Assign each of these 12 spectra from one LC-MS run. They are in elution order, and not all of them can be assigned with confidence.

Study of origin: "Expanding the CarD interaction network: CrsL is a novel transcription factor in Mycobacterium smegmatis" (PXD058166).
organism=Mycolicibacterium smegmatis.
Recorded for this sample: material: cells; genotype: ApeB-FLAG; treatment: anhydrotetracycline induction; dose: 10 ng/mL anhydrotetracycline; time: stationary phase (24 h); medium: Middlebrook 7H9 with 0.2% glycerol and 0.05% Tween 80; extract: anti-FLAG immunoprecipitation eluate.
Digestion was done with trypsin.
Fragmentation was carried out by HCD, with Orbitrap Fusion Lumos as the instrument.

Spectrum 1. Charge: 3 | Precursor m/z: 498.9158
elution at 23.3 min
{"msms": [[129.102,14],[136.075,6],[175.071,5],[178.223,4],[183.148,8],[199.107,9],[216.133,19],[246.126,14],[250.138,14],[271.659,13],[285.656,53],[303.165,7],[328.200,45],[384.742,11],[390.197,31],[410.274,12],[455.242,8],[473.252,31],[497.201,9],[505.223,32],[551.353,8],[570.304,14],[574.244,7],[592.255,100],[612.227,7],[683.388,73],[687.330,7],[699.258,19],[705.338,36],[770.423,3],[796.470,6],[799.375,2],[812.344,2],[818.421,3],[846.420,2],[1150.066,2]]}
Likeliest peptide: no confident match

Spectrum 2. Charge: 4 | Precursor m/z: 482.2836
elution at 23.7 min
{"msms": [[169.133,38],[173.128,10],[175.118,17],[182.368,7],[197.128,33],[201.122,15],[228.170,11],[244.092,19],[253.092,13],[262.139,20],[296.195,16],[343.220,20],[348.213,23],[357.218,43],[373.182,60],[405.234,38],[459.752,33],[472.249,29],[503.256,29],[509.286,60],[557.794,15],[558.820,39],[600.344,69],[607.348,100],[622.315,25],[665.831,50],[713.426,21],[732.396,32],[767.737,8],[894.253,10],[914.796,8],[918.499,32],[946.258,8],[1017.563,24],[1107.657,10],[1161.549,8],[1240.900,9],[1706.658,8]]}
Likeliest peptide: no peptide assigned

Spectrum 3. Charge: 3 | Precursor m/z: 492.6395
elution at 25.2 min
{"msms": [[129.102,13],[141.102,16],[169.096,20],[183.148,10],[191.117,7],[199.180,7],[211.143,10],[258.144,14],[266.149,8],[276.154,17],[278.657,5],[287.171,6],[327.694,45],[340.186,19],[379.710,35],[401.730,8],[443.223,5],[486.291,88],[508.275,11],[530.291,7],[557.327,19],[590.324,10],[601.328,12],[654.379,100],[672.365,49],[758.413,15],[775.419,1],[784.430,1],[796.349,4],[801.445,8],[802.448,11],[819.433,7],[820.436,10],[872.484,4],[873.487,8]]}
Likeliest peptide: no reliable match

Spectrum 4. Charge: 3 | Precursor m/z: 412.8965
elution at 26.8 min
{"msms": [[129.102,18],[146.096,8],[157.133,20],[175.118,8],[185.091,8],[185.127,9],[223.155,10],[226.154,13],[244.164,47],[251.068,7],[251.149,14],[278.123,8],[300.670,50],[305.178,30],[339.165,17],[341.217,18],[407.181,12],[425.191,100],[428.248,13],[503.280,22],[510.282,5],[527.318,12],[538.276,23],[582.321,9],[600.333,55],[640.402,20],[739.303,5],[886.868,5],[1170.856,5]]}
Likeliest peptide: TWHIVPGTTPK
Confidence: very strong
Mass error: +1.1 ppm; Explained intensity: 69%; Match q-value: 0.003
Annotated peaks: 425.19 -> b3, 600.33 -> y6, 300.67 -> y6²⁺, 244.16 -> y2, 538.28 -> b4, 503.28 -> y5, 129.10 -> y1-H2O, 251.15 -> int HI, 428.25 -> y4-H2O, 226.15 -> y2-H2O, 407.18 -> b3-H2O, 223.16 -> int HI-CO, 582.32 -> y6-H2O, 510.28 -> a4

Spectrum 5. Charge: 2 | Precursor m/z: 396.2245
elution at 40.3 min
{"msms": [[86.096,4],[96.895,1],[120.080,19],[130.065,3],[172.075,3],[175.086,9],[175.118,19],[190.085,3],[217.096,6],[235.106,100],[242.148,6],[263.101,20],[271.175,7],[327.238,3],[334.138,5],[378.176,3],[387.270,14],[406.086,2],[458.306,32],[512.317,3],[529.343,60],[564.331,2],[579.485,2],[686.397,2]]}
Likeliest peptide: unassigned

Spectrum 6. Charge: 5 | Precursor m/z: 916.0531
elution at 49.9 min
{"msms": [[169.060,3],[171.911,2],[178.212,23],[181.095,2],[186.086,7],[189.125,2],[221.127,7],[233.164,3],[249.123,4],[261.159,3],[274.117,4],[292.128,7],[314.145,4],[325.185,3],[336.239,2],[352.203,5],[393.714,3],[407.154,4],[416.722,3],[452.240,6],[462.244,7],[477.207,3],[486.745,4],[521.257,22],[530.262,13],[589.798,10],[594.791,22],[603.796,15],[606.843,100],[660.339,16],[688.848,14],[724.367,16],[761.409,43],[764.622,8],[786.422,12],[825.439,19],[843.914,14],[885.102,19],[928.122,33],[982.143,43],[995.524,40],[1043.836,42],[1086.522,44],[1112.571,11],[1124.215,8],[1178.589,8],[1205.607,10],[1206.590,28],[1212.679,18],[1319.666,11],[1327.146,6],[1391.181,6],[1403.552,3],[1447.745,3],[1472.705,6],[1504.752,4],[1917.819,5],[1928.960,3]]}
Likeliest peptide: none found

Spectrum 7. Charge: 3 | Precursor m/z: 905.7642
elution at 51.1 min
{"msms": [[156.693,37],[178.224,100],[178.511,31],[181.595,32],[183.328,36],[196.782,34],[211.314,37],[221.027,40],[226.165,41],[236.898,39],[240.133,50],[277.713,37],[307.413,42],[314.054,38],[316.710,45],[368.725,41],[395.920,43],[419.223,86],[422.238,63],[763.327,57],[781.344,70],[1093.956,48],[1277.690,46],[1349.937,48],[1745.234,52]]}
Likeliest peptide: no peptide assigned

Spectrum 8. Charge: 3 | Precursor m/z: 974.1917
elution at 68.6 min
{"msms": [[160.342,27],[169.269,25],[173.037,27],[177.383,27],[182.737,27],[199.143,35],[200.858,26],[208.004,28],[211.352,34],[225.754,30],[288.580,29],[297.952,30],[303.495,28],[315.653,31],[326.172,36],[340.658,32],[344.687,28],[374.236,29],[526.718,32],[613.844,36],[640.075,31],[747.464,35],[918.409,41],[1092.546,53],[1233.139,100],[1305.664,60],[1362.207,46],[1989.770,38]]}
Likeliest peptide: VVLGSPLAGESLDEVIDGTPAIDEIVRR
Confidence: weak
Annotated peaks: 1233.14 -> y23²⁺, 1092.55 -> y20²⁺, 613.84 -> y11²⁺, 199.14 -> b2

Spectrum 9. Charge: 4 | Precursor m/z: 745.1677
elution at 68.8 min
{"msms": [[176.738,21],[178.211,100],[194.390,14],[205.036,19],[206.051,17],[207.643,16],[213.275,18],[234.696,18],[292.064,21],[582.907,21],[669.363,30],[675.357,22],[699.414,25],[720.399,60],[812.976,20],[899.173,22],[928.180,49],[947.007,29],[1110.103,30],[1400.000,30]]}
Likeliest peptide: VPSDAETVAKINGAVQVVGGLLLASGKMPR
Confidence: weak
Annotated peaks: 720.40 -> y29⁴⁺, 947.01 -> b20²⁺, 699.41 -> y14²⁺, 675.36 -> y6, 812.98 -> y16²⁺

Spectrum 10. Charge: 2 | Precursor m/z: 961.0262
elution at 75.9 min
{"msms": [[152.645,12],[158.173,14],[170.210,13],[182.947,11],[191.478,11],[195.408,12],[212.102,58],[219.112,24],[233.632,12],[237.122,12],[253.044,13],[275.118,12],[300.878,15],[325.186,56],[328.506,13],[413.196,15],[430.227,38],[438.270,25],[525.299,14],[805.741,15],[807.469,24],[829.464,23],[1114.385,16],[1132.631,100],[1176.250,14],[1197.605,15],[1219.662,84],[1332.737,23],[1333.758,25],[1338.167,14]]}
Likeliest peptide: TYPNLLSPLDLGFTTLR
Confidence: strong
Mass error: +1.1 ppm; Explained intensity: 46%; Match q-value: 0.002
Annotated peaks: 1132.63 -> y10, 1219.66 -> y11, 325.19 -> int PNL, 438.27 -> int PNLL, 807.47 -> y7, 1332.74 -> y12, 525.30 -> int PNLLS, 237.12 -> a2

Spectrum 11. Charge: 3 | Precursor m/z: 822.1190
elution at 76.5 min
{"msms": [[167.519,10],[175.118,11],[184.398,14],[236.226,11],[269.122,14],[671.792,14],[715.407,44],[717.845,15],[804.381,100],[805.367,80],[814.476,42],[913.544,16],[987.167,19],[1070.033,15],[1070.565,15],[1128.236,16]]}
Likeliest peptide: VSPLAVQMIMPNGAAAVVGLELGAR
Confidence: weak
Annotated peaks: 715.41 -> y7, 814.48 -> y8, 913.54 -> y9, 1070.57 -> b10, 269.12 -> int PNG, 175.12 -> y1

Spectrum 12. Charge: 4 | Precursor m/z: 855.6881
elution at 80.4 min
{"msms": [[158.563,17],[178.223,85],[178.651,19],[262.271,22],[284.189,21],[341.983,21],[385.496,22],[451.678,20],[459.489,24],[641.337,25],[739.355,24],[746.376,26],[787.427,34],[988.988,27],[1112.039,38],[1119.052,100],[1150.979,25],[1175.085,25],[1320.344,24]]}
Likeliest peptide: not identified